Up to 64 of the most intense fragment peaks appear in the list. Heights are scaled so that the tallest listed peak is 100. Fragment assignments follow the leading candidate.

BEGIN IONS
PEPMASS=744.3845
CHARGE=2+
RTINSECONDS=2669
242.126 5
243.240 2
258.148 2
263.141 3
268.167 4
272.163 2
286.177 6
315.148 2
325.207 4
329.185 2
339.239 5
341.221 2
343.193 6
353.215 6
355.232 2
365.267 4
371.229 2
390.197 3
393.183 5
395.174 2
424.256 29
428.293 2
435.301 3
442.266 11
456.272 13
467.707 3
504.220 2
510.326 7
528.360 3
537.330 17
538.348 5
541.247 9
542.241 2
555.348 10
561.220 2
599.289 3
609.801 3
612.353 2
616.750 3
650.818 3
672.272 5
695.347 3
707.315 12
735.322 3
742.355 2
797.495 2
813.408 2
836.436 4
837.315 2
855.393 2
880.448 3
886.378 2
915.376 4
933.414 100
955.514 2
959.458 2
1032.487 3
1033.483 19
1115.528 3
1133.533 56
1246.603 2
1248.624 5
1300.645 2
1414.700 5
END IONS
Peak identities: none made
ID: none found

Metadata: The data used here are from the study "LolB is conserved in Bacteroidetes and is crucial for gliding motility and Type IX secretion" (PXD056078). Material from Flavobacterium johnsoniae was analysed. Digestion: trypsin. MS instrument: timsTOF Pro.